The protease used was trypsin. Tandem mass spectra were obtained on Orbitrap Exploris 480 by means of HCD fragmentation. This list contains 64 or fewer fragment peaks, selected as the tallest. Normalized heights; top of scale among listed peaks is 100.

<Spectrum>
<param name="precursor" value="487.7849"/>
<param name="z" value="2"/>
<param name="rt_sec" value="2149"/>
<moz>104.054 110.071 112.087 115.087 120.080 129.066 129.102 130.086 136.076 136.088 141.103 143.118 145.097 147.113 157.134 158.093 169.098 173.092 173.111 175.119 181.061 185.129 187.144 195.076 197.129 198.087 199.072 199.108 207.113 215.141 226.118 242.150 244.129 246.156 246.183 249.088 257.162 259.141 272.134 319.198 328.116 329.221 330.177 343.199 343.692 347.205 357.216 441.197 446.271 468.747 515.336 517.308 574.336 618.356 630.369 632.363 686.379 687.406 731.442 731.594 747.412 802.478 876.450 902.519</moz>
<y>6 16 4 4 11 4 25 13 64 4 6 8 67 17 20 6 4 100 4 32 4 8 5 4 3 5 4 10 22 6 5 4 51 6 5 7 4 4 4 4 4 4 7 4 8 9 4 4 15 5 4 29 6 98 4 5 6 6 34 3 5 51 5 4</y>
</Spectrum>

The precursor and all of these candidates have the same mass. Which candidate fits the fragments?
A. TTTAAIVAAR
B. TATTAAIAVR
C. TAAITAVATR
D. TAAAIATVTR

C = TAAITAVATR. Count of matched b and y ions: 2 for A, 3 for B, 10 for C and 5 for D.

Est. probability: 0.99
Peak annotations: 175.119 y1, 347.205 y3, 446.271 y4, 517.308 y5, 618.356 y6, 731.442 y7, 802.478 y8, 173.092 b2, 244.129 b3, 357.216 b4, 158.093 y1-NH3, 259.141 y2-NH3, 330.177 y3-NH3, 226.118 b3-H2O, 145.097 a2, 329.221 a4, 157.134 AI-CO internal, 185.129 AI internal, 187.144 IT-CO internal, 197.129 IT-H2O internal, 215.141 IT internal, 242.150 AVA internal, 343.199 TAVA internal, 112.087 imm(R-NH3)